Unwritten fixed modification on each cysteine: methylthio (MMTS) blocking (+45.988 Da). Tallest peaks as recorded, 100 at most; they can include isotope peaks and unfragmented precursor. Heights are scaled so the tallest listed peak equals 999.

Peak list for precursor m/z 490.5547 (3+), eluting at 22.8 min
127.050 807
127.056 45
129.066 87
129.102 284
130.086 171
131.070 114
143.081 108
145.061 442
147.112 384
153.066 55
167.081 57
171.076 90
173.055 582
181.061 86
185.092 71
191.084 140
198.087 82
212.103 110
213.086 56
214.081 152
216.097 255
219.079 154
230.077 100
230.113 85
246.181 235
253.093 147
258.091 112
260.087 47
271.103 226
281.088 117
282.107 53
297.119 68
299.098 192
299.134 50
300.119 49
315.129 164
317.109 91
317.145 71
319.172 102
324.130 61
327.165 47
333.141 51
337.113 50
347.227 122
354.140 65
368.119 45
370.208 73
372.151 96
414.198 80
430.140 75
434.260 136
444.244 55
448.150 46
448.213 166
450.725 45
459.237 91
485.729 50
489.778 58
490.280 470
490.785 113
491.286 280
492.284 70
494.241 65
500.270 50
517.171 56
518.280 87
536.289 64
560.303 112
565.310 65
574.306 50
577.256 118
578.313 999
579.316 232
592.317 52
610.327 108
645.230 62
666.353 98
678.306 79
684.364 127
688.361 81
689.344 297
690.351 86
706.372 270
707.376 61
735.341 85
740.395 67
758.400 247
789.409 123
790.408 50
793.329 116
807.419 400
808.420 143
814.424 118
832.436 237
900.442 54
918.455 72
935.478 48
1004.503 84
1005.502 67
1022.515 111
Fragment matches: 147.112 -> y1+, 246.181 -> y2+, 347.227 -> y3+, 434.260 -> y4+, 578.313 -> y6+, 706.372 -> y7+, 807.419 -> y8+, 935.478 -> y9+, 1022.515 -> y10+, 414.198 -> y12+++, 173.055 -> b2+, 230.077 -> b3+, 317.109 -> b4+, 448.150 -> b5+, 129.102 -> y1-H2O+, 130.086 -> y1-NH3+, 560.303 -> y6-H2O+, 688.361 -> y7-H2O+, 689.344 -> y7-NH3+, 789.409 -> y8-H2O+, 918.455 -> y9-NH3+, 459.237 -> y9-H2O++, 1004.503 -> y10-H2O+, 299.098 -> b4-H2O+, 430.140 -> b5-H2O+, 517.171 -> b6-H2O+, 645.230 -> b7-H2O+, 145.061 -> a2+, 191.084 -> internal SM-CO, 198.087 -> internal SQ-H2O, 212.103 -> internal QT-H2O, 216.097 -> internal SQ, 219.079 -> internal SM, 230.113 -> internal QT, 260.087 -> internal DGS, 299.134 -> internal SQT-H2O, 317.145 -> internal SQT, 333.141 -> internal SGST, 579.316 -> y6+ isotope, 690.351 -> y7-NH3+ isotope, 707.376 -> y7+ isotope, 790.408 -> y8-H2O+ isotope, 808.420 -> y8+ isotope, 1005.502 -> y10-H2O+ isotope
Assignment: GDGSMSQTQSGSTVK
Confidence in the match: near certain
Modified residues: none | Precursor error: -2.8 ppm | Cleavages seen: 12 of 14 | From protein: Protease 1 (P15636) | Organism: Achromobacter lyticus | Termini: one end was not made by the enzyme | Order not fixed by the main ion series: G1-D2, S10-G11

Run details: Sample from Marchantia polymorpha. The protein sample was treated with trypsin for digestion. Instrument: Orbitrap Exploris 480 (fragmentation by HCD).